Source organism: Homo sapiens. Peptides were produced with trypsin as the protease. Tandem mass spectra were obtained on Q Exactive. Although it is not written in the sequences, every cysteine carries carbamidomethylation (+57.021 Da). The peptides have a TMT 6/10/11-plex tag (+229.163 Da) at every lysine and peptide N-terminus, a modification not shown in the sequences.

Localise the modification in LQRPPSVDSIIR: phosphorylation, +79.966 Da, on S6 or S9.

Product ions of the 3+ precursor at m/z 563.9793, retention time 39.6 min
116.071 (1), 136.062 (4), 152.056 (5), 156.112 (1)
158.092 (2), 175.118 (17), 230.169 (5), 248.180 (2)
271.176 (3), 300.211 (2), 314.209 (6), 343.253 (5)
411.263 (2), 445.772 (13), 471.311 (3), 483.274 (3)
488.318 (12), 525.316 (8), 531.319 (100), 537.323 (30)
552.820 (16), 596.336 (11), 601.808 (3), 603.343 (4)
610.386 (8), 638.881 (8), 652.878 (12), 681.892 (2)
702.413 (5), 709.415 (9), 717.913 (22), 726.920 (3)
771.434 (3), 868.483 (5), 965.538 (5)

LQRPPS[+79.9663]VDSIIR, modified at S6. Localization to S6 is in line with y4 at 488.318, y5 at 603.343 and y6 at 702.413; localization to S9 is not.

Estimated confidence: confident
Explained peaks: 175.12 -> y1 +R | 488.32 -> y4 +SII | 603.34 -> y5 +D | 702.41 -> y6 +V | 343.25 -> b1 +L | 471.31 -> b2 +Q | 314.21 -> b3^2 +R | 411.26 -> b5^2 +PP | 601.81 -> b8^2 +S[+79.9663]VD | 158.09 -> y1-17 | 271.18 -> y2-17 | 771.43 -> y7-98 | 868.48 -> y8-98 | 965.54 -> y9-98 | 483.27 -> y9-98^2 | 610.39 -> b3-17 | 445.77 -> b6-98^2 | 552.82 -> b8-98^2 | 596.34 -> b9-98^2 | 652.88 -> b10-98^2 | 709.42 -> b11-98^2 | 531.32 -> parent-98^3 | 230.17 -> tag ion